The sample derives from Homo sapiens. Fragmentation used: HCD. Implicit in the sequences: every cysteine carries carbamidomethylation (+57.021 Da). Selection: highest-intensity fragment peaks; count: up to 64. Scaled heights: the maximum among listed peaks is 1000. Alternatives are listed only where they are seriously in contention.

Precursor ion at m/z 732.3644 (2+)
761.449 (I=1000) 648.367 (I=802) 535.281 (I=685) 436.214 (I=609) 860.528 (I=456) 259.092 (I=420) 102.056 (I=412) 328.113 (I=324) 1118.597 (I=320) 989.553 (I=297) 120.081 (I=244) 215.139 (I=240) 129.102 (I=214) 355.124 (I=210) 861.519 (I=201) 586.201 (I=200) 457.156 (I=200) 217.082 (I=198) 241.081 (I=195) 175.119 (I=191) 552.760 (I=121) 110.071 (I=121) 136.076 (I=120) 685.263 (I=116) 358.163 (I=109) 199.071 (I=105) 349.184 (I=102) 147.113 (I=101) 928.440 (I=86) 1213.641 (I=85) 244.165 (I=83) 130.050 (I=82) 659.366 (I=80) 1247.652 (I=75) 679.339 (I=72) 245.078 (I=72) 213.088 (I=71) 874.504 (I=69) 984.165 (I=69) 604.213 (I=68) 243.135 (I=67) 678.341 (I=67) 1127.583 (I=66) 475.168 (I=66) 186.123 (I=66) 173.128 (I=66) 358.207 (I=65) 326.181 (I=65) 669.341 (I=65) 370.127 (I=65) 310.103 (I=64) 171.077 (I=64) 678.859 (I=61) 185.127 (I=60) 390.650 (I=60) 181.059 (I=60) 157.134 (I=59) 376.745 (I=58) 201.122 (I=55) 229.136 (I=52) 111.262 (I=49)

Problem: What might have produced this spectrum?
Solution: ESEEEVLLVSSSR, probability 99%

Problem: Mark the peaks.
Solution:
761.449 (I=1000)[y7] 648.367 (I=802)[y6] 535.281 (I=685)[y5] 436.214 (I=609)[y4] 860.528 (I=456)[y8] 259.092 (I=420)[int EE] 102.056 (I=412)[a1] 328.113 (I=324)[b3-H2O] 1118.597 (I=320)[y10] 989.553 (I=297)[y9] 120.081 (I=244)[?] 215.139 (I=240)[?] 129.102 (I=214)[?] 355.124 (I=210)[?] 861.519 (I=201)[?] 586.201 (I=200)[b5-H2O] 457.156 (I=200)[b4-H2O] 217.082 (I=198)[b2] 241.081 (I=195)[int EE-H2O] 175.119 (I=191)[y1] 552.760 (I=121)[?] 110.071 (I=121)[?] 136.076 (I=120)[?] 685.263 (I=116)[b6-H2O] 358.163 (I=109)[int EEV] 199.071 (I=105)[b2-H2O] 349.184 (I=102)[y3] 147.113 (I=101)[?] 928.440 (I=86)[?] 1213.641 (I=85)[?] 244.165 (I=83)[?] 130.050 (I=82)[?] 659.366 (I=80)[?] 1247.652 (I=75)[y11] 679.339 (I=72)[?] 245.078 (I=72)[?] 213.088 (I=71)[?] 874.504 (I=69)[?] 984.165 (I=69)[?] 604.213 (I=68)[b5] 243.135 (I=67)[?] 678.341 (I=67)[?] 1127.583 (I=66)[?] 475.168 (I=66)[b4] 186.123 (I=66)[?] 173.128 (I=66)[?] 358.207 (I=65)[?] 326.181 (I=65)[?] 669.341 (I=65)[?] 370.127 (I=65)[?] 310.103 (I=64)[?] 171.077 (I=64)[?] 678.859 (I=61)[?] 185.127 (I=60)[?] 390.650 (I=60)[?] 181.059 (I=60)[?] 157.134 (I=59)[?] 376.745 (I=58)[?] 201.122 (I=55)[?] 229.136 (I=52)[?] 111.262 (I=49)[?]

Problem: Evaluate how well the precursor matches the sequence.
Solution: The m/z calculates to 732.3648, so the error is -0.6 ppm.

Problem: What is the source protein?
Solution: Diphosphoinositol polyphosphate phosphohydrolase 1 (NUDT3, O95989), residues 29 to 41.

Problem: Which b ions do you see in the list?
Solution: b2, b4 and b5.